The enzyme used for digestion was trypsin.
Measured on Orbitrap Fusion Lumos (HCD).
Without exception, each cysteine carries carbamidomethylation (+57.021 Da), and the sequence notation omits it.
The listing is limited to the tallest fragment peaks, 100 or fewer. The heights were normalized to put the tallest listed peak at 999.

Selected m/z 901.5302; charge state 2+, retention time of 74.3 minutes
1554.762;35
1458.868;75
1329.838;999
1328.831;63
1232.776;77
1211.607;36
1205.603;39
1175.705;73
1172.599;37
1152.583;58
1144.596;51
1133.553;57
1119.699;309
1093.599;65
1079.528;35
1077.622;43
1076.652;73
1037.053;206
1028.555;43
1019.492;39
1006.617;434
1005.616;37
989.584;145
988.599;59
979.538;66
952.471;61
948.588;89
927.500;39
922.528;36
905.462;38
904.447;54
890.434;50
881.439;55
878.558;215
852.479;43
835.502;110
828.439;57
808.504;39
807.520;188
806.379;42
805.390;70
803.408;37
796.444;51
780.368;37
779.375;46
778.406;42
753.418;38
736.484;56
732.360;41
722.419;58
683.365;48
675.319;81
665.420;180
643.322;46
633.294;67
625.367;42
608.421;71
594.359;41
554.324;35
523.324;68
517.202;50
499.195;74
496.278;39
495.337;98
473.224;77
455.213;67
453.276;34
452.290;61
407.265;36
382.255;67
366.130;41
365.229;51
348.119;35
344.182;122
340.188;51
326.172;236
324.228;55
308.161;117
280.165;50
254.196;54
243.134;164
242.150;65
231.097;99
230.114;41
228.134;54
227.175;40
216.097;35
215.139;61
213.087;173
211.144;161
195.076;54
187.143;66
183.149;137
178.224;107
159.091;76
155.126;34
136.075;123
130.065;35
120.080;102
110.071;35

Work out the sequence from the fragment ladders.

The 2+ precursor at m/z 901.5302 corresponds to a neutral mass of 1801.046 Da.

The y ladder begins at 19.018 (water plus a proton) and is read from the C-terminus:
y1 155.126: +136.108 = K(+8.01)
y2 254.196: +99.070 = V
y3 382.255: +128.059 = Q
y4 495.337: +113.082 = L/I
y5 608.421: +113.084 = L/I
y6 736.484: +128.063 = Q
y7 807.520: +71.036 = A
y8 878.558: +71.038 = A
y9 1006.617: +128.059 = Q
y10 1119.699: +113.082 = L/I
y11 1232.776: +113.077 = L/I
y12 1329.838: +97.062 = P
y13 1458.868: +129.030 = E
Final y -> MH+: 343.19 = an unassigned stretch

b ladder as read from the N-terminus, with a proton (1.007) as the base:
b2 231.097: +230.090 = a gap, perhaps E + T, or M + V
b3 344.182: +113.085 = L/I
b4 473.224: +129.042 = E
b6 683.365: +210.141 = a gap, perhaps L/I + P
b7 796.444: +113.079 = L/I

Sequence with mass gaps: [230.090 Da]LEPLLQAAQLLQVK[+8.0142]. Leu and Ile weigh the same, so both are written L.

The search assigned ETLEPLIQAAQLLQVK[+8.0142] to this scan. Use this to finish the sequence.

ET weighs 230.090, for the gap of 230.090.
Calculated mass 1801.044 Da; observed 1801.046 Da.

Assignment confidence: confident, 99%
Explained peaks: {"1329.84": "y12", "1006.62": "y9", "1119.70": "y10", "326.17": "b3-H2O", "878.56": "y8", "807.52": "y7", "665.42": "y12++", "213.09": "b2-H2O", "243.13": "int(LE)", "211.14": "int(PL)", "989.58": "y9-NH3", "183.15": "int(PL-CO)", "344.18": "b3", "231.10": "b2", "495.34": "y4", "1232.78": "y11", "473.22": "b4", "1458.87": "y13", "608.42": "y5", "523.32": "int(PLIQA)", "382.26": "y3", "455.21": "b4-H2O", "187.14": "int(TL-CO)", "242.15": "int(IQ)", "215.14": "int(TL)", "452.29": "int(PLIQ)", "736.48": "y6", "324.23": "int(PLI)", "228.13": "int(QV)", "254.20": "y2", "796.44": "b7", "340.19": "int(LEP)", "365.23": "y3-NH3", "683.37": "b6", "594.36": "int(PLIQAA)", "227.18": "int(LI)", "155.13": "y1"}